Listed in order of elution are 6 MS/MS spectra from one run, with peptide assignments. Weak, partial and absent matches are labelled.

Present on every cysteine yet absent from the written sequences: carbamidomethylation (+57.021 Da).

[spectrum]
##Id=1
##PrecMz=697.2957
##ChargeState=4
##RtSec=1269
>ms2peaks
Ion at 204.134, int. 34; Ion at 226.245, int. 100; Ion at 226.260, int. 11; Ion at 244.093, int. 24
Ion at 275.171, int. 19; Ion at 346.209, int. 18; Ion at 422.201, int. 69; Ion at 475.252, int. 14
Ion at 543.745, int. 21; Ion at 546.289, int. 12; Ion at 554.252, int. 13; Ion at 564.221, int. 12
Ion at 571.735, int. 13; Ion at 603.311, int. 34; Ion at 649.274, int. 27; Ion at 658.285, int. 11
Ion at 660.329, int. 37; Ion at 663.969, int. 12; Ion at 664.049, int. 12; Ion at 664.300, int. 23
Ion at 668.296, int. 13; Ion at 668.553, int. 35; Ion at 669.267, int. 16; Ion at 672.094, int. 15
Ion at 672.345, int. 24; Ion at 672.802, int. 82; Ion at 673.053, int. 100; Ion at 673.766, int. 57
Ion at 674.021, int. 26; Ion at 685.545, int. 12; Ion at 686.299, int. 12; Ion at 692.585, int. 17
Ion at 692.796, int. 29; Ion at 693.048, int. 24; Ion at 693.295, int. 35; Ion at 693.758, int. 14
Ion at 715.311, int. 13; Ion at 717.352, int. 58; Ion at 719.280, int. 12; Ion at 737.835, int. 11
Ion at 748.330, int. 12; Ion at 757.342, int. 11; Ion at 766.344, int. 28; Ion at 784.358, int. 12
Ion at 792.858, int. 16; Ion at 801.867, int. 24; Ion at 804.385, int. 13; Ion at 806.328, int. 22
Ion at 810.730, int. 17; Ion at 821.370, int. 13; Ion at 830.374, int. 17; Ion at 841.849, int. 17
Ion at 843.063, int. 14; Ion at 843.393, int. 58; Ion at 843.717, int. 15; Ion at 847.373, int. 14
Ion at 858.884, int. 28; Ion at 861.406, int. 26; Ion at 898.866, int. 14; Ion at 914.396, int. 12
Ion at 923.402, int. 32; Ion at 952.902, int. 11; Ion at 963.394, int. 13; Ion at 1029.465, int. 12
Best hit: KGSCGNDKPVGESS[+79.9663]AGAGGEGSGGGAEAAGK
Probability correct: 0.40
Other candidates: KGSCGNDKPVGES[+79.9663]SAGAGGEGSGGGAEAAGK (prob. 0.40); KGSCGNDKPVGESSAGAGGEGS[+79.9663]GGGAEAAGK (prob. 0.15)
Same sequence; the site is what is uncertain.
Fragment assignments under the best match:
204.134  y2
244.093  GGE internal
275.171  y3
346.209  y4
422.201  y11-18^2
475.252  y5
543.745  y14-18^2
546.289  y6
603.311  y7
660.329  y8
672.802  p-98^4
673.053  p-98^4 M+1
692.796  p-18^4
693.048  p-17^4
693.295  p-17^4 M+1
717.352  y9
719.280  b7
757.342  b16-98^2
792.858  b17-98^2
804.385  y10
806.328  b16^2
821.370  b18-98^2
841.849  b17^2
843.393  y11-18
847.373  b8
861.406  y11
898.866  b19^2
914.396  b20-98^2
963.394  b20^2
1029.465  y13-18

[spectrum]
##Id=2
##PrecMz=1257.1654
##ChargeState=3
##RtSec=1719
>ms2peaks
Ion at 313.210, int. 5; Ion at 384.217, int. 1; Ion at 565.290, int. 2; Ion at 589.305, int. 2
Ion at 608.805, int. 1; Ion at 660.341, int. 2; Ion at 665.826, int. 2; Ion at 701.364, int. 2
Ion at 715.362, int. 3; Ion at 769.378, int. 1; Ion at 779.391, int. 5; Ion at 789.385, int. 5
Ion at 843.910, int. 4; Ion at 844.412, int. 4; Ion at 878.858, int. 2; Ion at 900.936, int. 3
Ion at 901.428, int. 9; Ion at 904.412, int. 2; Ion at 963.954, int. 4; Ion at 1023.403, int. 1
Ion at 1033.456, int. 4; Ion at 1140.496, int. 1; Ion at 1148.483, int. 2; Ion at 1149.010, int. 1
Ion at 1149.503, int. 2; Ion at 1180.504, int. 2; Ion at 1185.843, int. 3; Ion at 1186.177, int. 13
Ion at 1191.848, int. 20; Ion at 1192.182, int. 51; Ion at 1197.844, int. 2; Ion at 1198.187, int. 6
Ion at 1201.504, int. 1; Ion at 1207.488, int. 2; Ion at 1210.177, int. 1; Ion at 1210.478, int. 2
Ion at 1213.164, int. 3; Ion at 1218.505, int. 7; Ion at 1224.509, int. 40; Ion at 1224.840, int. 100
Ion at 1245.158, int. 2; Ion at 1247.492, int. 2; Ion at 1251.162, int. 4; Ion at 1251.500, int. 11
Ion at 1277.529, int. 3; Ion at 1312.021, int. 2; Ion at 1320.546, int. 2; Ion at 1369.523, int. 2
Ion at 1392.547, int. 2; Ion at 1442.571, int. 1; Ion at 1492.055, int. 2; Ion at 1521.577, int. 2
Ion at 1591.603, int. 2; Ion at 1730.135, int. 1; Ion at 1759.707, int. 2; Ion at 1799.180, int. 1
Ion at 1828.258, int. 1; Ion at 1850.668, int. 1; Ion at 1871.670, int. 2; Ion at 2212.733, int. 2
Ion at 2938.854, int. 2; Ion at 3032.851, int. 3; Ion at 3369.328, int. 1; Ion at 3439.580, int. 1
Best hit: RRPAASGASSSTSNVQENGS[+79.9663]GS[+79.9663]EDEDEDEAGGTQAR
Probability correct: 0.99
Fragment assignments:
313.210  b2
384.217  b8^2
565.290  b12^2
589.305  y6
608.805  b13^2
660.341  y7
665.826  b14^2
715.362  b15^2
779.391  b16^2
789.385  y8
843.910  b17^2
844.412  b17^2 M+1
900.936  b18^2
904.412  y9
963.954  b20-98^2
1033.456  y10
1140.496  b23-98^2
1148.483  y11
1224.509  p-98^3
1224.840  p-98^3 M+1
1251.162  p-18^3
1251.500  p-17^3
1277.529  y12
1392.547  y13
1871.670  y18-98
2212.733  y20

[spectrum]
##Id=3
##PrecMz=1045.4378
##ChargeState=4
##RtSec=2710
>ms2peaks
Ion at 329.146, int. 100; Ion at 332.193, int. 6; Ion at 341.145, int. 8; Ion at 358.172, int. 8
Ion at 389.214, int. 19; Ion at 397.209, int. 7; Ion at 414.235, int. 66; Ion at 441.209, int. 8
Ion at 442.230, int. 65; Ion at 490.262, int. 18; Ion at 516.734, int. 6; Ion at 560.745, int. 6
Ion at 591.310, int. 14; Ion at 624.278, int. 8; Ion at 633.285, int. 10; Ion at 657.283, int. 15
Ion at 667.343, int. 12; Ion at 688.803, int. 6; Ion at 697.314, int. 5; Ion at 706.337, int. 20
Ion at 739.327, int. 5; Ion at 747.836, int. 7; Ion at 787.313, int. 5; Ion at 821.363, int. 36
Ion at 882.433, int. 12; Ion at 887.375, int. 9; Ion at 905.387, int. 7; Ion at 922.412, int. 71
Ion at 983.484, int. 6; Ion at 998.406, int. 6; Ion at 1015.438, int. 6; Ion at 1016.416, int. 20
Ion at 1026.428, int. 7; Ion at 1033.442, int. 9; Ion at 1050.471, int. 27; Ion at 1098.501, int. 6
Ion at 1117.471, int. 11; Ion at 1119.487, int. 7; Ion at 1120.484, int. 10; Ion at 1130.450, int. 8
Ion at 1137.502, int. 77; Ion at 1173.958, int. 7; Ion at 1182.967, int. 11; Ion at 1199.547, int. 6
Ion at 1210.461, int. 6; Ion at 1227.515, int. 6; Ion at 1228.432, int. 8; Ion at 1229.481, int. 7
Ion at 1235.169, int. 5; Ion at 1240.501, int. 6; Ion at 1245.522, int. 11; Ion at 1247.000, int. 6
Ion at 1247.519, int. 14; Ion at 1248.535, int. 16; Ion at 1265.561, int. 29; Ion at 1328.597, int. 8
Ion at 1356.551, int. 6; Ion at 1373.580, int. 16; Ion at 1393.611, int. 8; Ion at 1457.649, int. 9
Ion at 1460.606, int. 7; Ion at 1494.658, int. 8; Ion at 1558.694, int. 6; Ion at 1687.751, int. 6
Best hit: VDNIPQSQTDTEETQQSQT[+79.9663]DTEETQQSQTDDTTGNAK
Probability correct: 0.40
Other candidates: VDNIPQSQTDTEETQQSQTDT[+79.9663]EETQQSQTDDTTGNAK (prob. 0.35); VDNIPQSQTDTEETQQS[+79.9663]QTDTEETQQSQTDDTTGNAK (prob. 0.25)
Same sequence; the site is what is uncertain.
Fragment assignments under the best match:
329.146  b3
332.193  y3
358.172  TQQ internal
389.214  y4
414.235  a4
441.209  PQSQ internal
442.230  b4
490.262  y5
516.734  y10-18^2
560.745  y11-17^2
591.310  y6
624.278  y12-18^2
633.285  y12^2
657.283  PQSQTD internal
667.343  b6
688.803  y13-17^2
697.314  y13^2
706.337  y7
739.327  y14-17^2
747.836  y14^2
821.363  y8
882.433  b8
905.387  y9-17
922.412  y9
983.484  b9
1026.428  y19-98^2
1033.442  y10-17
1050.471  y10
1098.501  b10
1119.487  y11-18
1120.484  y11-17
1130.450  y20-18^2
1137.502  y11
1173.958  y21-18^2
1182.967  y21^2
1199.547  b11
1247.000  y22^2
1248.535  y12-17
1265.561  y12
1328.597  b12
1393.611  y13
1457.649  b13
1494.658  y14
1558.694  b14

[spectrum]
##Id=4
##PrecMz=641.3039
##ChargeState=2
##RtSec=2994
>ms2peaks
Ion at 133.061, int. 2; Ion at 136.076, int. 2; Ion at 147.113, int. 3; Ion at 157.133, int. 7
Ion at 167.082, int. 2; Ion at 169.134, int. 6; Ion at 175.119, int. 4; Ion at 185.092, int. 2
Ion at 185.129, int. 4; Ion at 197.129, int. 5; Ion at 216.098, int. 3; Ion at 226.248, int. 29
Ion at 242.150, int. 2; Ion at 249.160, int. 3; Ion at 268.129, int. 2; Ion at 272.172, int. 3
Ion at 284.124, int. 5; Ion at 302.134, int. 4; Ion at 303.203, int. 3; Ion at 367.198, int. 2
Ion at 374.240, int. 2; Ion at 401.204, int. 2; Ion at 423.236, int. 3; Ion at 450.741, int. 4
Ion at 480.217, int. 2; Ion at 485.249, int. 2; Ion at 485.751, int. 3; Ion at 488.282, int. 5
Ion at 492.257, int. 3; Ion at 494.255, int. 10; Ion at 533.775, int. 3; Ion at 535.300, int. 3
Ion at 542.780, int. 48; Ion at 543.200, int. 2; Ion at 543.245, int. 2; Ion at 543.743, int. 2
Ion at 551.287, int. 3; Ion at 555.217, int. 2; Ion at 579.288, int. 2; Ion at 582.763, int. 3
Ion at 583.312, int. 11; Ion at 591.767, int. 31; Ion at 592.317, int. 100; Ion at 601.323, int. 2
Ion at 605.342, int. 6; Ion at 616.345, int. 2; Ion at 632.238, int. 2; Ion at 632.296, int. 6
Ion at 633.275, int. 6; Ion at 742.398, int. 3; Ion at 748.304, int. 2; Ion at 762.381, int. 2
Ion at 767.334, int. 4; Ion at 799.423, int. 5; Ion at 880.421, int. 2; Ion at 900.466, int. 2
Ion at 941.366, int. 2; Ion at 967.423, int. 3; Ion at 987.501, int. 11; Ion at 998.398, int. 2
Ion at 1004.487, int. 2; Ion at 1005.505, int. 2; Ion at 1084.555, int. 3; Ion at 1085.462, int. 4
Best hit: VPSTGHLS[+79.9663]FTR
Probability correct: 0.98
Fragment assignments:
167.082  PS-18 internal
169.134  a2
175.119  y1
185.092  PS internal
197.129  b2
367.198  b4-18
423.236  y3
450.741  y8-98^2
480.217  PSTGH internal
492.257  y4-98
494.255  y9-98^2
542.780  y10-98^2
543.245  y9^2
543.743  y9^2 M+1
579.288  b6
582.763  y10-18^2
591.767  y10^2
592.317  p-98^2
605.342  y5-98
632.296  p-18^2
742.398  y6-98
799.423  y7-98
900.466  y8-98
987.501  y9-98
1084.555  y10-98

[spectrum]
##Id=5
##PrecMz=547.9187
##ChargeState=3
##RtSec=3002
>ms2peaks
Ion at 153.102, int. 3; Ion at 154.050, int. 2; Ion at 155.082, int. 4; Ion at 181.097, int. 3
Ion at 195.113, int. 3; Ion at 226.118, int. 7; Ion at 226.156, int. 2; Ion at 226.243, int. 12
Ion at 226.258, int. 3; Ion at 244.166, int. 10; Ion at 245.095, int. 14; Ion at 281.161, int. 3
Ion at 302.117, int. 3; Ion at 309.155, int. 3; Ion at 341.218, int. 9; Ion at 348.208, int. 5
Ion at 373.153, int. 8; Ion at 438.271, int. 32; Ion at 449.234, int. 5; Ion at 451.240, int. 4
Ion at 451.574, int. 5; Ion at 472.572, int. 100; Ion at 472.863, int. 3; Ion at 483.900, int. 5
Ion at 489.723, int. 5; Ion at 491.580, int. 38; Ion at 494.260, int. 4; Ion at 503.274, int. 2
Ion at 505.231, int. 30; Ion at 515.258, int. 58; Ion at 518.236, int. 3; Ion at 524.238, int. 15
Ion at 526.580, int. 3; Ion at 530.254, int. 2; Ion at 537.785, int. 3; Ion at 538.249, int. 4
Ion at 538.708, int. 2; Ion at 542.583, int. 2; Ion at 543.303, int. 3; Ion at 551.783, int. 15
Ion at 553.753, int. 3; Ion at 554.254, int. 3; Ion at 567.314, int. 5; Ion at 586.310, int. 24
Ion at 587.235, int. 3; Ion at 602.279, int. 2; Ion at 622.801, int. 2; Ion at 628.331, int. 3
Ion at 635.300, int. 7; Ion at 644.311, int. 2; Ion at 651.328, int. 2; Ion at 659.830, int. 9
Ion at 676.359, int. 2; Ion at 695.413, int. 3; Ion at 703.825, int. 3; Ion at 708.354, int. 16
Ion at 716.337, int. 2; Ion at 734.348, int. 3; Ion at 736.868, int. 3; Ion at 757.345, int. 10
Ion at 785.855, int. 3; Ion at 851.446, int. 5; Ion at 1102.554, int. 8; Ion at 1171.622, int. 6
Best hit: AGPM[+15.9949]PS[+79.9663]FYKEPPPK
Probability correct: 0.99
Fragment assignments:
155.082  GP internal
195.113  PP internal
226.118  b3
226.156  y2-18
244.166  y2
245.095  PM[+15.9949] internal
302.117  GPM[+15.9949] internal
309.155  b4-64
341.218  y3
348.208  y6^2
373.153  b4
438.271  y4
503.274  y8^2
505.231  y12^3
515.258  p-98^3
524.238  y13^3
537.785  y9-98^2
553.753  b10-98^2
554.254  b10-98^2 M+1
567.314  y5
586.310  y10-98^2
602.279  b11-98^2
635.300  y10^2
659.830  y11-98^2
695.413  y6
708.354  y12-98^2
736.868  y13-98^2
757.345  y12^2
785.855  y13^2
1171.622  y10-98

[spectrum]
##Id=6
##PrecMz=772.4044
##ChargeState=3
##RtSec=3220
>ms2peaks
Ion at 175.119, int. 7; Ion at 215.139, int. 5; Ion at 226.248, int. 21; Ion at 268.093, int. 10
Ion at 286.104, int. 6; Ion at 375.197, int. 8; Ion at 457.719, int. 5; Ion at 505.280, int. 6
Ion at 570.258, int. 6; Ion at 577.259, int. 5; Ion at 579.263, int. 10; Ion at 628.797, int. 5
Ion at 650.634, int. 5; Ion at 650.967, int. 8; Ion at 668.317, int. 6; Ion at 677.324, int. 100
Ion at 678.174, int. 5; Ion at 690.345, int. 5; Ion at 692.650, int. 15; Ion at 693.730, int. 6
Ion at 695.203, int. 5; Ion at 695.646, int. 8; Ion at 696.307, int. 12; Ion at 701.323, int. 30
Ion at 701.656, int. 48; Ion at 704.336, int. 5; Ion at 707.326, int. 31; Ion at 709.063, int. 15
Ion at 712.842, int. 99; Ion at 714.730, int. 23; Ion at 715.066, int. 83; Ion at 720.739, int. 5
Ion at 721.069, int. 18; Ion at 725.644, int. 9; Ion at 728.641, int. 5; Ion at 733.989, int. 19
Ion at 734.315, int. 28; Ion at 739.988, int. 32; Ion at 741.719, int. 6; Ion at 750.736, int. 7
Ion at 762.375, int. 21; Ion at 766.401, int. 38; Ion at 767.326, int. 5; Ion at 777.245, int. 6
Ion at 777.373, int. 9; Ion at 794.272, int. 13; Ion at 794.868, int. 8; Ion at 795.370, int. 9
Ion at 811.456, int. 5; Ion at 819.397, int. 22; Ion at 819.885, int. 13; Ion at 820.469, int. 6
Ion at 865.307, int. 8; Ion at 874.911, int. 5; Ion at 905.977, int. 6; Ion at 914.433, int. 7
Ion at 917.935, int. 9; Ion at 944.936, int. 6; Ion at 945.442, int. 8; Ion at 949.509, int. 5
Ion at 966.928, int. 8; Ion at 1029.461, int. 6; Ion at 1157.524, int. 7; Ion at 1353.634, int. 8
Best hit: DTSIIS[+79.9663]QATKDLAVPHSKPVK
Probability correct: 0.10
Other candidates: DTS[+79.9663]IISQATKDLAVPHSKPVK (prob. 0.10); DT[+79.9663]SIISQATKDLAVPHSKPVK (prob. 0.05); DTSIISQAT[+79.9663]KDLAVPHSKPVK (prob. 0.05); anything else (prob. 0.70)
Same sequence; the site is what is uncertain.
Fragment assignments under the best match:
286.104  b3-18
668.317  b12-18^2
677.324  b12^2
704.336  b13-17^2
712.842  b13^2
762.375  b14^2
766.401  p-18^3
914.433  b17-17^2
1353.634  b12

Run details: organism=Arabidopsis thaliana. Phosphopeptides enriched by HAMMOC (hydroxy acid-modified metal oxide chromatography); label-free quantification by data-dependent acquisition on a Q Exactive. Experimental condition: strain: Col-0; genotype: wild type; material: root; treatment: abscisic acid (ABA); dose: 50 µM; time: 0 min; extract: phosphopeptide enrichment (HAMMOC). The protease here was trypsin. These are HCD spectra acquired on Q Exactive.